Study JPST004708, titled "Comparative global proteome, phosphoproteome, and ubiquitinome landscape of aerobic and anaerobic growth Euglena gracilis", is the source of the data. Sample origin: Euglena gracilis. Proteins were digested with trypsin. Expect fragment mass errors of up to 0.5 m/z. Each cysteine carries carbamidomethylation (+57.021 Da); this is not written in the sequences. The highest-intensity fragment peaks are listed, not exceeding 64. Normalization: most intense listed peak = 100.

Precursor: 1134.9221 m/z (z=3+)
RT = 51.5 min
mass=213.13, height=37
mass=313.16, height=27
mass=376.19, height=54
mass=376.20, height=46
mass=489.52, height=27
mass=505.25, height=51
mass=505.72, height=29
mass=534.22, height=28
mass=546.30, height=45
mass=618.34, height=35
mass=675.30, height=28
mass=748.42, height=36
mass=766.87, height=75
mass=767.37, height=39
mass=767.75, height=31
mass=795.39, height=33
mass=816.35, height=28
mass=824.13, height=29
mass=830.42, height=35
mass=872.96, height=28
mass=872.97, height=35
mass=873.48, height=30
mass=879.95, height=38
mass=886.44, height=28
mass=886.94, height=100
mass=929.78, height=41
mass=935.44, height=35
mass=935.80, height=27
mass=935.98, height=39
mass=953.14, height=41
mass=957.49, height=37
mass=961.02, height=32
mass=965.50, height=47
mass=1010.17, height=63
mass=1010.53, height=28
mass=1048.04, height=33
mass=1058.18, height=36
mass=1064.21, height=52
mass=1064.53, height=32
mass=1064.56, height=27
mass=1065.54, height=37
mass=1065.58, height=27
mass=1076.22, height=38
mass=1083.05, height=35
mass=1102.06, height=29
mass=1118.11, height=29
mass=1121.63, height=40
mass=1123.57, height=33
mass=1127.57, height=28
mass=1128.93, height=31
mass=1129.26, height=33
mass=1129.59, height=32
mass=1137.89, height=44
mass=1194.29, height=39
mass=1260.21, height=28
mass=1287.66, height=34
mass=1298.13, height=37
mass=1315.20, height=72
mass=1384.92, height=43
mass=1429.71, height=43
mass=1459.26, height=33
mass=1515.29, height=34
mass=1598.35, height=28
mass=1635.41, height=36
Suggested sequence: VLYLGAASGTTVSHVSDIVGPTGIVYAVEFSHR (probable, 90%)
PTMs: none
Molecular formula: C154H240N40O47
Monoisotopic mass: 3401.7620 Da
Error: -5.1 ppm
Backbone bonds with an ion: 9 of 32
Protein: rRNA 2'-O-methyltransferase fibrillarin (Nop1p, Q9ZSE3)
Protein positions: 124-156
Neutral mass: 3401.744 Da
Fragment matches:
mass=213.13, height=37 b2
mass=313.16, height=27 ?
mass=376.19, height=54 b3
mass=376.20, height=46 ?
mass=489.52, height=27 ?
mass=505.25, height=51 ?
mass=505.72, height=29 ?
mass=534.22, height=28 ?
mass=546.30, height=45 y4 or b5
mass=618.34, height=35 ?
mass=675.30, height=28 y5
mass=748.42, height=36 ?
mass=766.87, height=75 y14 2+
mass=767.37, height=39 ?
mass=767.75, height=31 ?
mass=795.39, height=33 ?
mass=816.35, height=28 y15 2+
mass=824.13, height=29 y23 3+
mass=830.42, height=35 ?
mass=872.96, height=28 ?
mass=872.97, height=35 y16 2+
mass=873.48, height=30 ?
mass=879.95, height=38 ?
mass=886.44, height=28 ?
mass=886.94, height=100 b18 2+
mass=929.78, height=41 ?
mass=935.44, height=35 ?
mass=935.80, height=27 ?
mass=935.98, height=39 b19 2+
mass=953.14, height=41 y28 3+
mass=957.49, height=37 ?
mass=961.02, height=32 ?
mass=965.50, height=47 ?
mass=1010.17, height=63 y30 3+
mass=1010.53, height=28 ?
mass=1048.04, height=33 ?
mass=1058.18, height=36 ?
mass=1064.21, height=52 ?
mass=1064.53, height=32 y31 3+
mass=1064.56, height=27 ?
mass=1065.54, height=37 ?
mass=1065.58, height=27 ?
mass=1076.22, height=38 ?
mass=1083.05, height=35 ?
mass=1102.06, height=29 y32 3+
mass=1118.11, height=29 ?
mass=1121.63, height=40 ?
mass=1123.57, height=33 ?
mass=1127.57, height=28 ?
mass=1128.93, height=31 ?
mass=1129.26, height=33 parent-H2O 3+
mass=1129.59, height=32 ?
mass=1137.89, height=44 ?
mass=1194.29, height=39 ?
mass=1260.21, height=28 ?
mass=1287.66, height=34 ?
mass=1298.13, height=37 ?
mass=1315.20, height=72 ?
mass=1384.92, height=43 ?
mass=1429.71, height=43 y28 2+ or b29 2+
mass=1459.26, height=33 ?
mass=1515.29, height=34 ?
mass=1598.35, height=28 ?
mass=1635.41, height=36 ?